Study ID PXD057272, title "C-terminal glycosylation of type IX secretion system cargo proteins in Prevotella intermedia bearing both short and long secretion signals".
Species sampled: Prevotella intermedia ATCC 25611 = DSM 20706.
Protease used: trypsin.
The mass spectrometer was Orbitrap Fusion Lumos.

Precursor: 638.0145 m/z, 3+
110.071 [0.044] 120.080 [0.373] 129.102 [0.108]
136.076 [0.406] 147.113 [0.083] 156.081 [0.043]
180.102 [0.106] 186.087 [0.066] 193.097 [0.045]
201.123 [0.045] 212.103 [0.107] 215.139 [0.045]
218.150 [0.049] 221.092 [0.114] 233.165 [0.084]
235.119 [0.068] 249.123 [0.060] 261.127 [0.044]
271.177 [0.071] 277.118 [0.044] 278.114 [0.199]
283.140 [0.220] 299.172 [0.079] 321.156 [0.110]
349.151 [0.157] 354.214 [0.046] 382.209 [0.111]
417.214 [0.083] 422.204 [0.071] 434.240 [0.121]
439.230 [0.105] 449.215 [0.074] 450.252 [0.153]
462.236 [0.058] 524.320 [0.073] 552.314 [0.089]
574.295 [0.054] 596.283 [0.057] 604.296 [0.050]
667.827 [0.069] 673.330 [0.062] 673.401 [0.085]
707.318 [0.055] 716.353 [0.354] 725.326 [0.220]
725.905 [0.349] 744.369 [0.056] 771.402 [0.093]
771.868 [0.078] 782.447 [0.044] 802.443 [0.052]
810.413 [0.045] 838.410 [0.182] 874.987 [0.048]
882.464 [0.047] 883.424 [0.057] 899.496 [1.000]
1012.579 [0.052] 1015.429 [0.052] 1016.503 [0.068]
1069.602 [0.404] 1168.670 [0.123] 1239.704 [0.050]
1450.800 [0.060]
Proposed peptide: YGGALPNAVGIPEEQLRK - 0.99
Formula: C85H138N24O26 | Theoretical neutral mass: 1911.0214 Da | Precursor error: +0.1 ppm | Explained intensity: 63% | Bonds covered: 13 of 17 | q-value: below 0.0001 | From protein: Fructose-1,6-bisphosphate aldolase, class II (fba, A0A2A6ECV4) | Taxon: Prevotella intermedia | Measured neutral mass: 1911.022 Da
Annotated peaks: 899.496 y_7, 136.076 Y immonium, 1069.602 y_9, 725.905 y_13²⁺, 283.140 int PNA, 278.114 b_3, 349.151 b_4, 450.252 y_7²⁺, 1168.670 y_10, 434.240 a_5, 221.092 b_2, 382.209 int PNAV, 321.156 a_4, 129.102 y_1-H2O, 212.103 int PN, 439.230 int PNAVG, 552.314 int PNAVGI, 673.401 y_5, 147.113 y_1, 299.172 int GGAL, 186.087 int NA, 673.330 b_7, 1450.800 y_13, 462.236 b_5, 883.424 b_10-NH3, 744.369 b_8, 1012.579 y_8, 802.443 y_6, 1239.704 y_11, 874.987 y_17²⁺, 193.097 a_2, 782.447 y_14²⁺
Probable co-eluting peptide: HPDVFELFEPTEDEKKEQEAK/4 at m/z 637.06, with 218.150 y_2, 235.119 b_2, 449.215 b_4, 596.283 b_5, 604.296 y_5, 725.326 b_6, 838.410 b_7